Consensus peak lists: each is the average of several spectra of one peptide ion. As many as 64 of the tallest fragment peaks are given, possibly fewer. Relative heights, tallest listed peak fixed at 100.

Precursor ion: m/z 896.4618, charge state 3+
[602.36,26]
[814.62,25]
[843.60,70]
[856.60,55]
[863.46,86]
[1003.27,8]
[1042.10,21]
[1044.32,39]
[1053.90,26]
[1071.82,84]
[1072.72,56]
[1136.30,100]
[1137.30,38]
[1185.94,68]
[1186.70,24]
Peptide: FGIVEGLM(ox)TTVHASTANQLVVDGPSK (about even, 60%) / other (about even, 40%)
Explained peaks:
- 602.36: y6
- 814.62: y8
- 863.46: b8
- 1071.82: y21++
- 1136.30: y22++
- 1185.94: y23++

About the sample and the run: The biological source of the sample is Plasmodium falciparum. The data were collected using CID fragmentation. Fragment tolerance: 0.5 m/z.